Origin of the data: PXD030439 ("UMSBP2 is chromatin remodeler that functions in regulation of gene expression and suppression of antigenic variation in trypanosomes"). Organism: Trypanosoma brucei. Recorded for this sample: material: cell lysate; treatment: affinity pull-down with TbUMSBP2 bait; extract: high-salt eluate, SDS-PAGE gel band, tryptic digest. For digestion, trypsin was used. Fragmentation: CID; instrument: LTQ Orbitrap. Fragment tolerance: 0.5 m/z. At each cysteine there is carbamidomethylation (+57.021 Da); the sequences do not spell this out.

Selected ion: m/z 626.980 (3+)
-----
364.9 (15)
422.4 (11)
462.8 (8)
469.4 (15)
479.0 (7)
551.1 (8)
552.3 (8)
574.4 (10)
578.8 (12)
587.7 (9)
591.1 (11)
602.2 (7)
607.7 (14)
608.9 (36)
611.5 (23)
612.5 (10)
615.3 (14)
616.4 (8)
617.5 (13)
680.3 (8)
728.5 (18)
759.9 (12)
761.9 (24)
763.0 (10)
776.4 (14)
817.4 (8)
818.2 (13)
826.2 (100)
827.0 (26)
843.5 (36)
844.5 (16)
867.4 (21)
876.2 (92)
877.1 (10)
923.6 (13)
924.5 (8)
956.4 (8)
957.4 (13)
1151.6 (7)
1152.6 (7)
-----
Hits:
1. KVEYQQFLDVCGQHK [99%]
Mods: only the fixed ones; Molecular formula: C83H127N23O25S; Theoretical neutral mass: 1877.9094 Da; Cleavages seen: 9 of 14; Residues whose order the peaks leave open: V10-C11, G12-K15
Explained peaks: 364.9 is y6^2+, 422.4 is y7^2+, 469.4 is y4, 479.0 is y8^2+, 680.3 is y11^2+, 728.5 is y6, 761.9 is y12^2+, 776.4 is b6, 817.4 is y13-H2O^2+, 826.2 is y13^2+, 843.5 is y7, 844.5 is y7 M+1, 876.2 is y14^2+, 923.6 is b7, 924.5 is b7 M+1, 956.4 is y8, 1151.6 is b9